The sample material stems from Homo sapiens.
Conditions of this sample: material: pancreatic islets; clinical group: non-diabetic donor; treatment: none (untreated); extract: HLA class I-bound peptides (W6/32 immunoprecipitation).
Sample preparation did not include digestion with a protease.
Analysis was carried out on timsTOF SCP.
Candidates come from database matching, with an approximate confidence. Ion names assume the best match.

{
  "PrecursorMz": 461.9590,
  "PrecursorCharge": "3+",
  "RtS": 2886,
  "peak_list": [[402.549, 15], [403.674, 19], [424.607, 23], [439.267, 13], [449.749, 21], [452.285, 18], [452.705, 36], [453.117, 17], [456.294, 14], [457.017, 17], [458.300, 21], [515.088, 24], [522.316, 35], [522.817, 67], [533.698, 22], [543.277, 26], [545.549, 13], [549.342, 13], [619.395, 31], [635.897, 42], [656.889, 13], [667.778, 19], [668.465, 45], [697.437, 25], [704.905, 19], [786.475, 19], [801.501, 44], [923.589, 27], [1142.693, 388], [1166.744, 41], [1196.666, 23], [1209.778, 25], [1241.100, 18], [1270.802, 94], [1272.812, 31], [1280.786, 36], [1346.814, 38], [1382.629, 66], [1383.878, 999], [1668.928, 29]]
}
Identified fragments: 801.501 is y7; 522.316 is y9++; 1142.693 is y10; 1270.802 is y11; 635.897 is y11++; 456.294 is b8++; 1166.744 is b10; 619.395 is b11++; 697.437 is y6-NH3; 452.285 is b4-H2O; 1383.878 is precursor
Putative peptide: LKVELSQLRVAK
Confidence: 0.99
Modifications: none; Chemical formula: C62H114N18O17; Precursor error: -4.2 ppm; Bond coverage: 7 of 11; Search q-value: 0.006; From protein: Large ribosomal subunit protein uL29 (RPL35, P42766); Taxon: Homo sapiens; Residues whose order the peaks leave open: E4-L5, S6-L8, R9-V10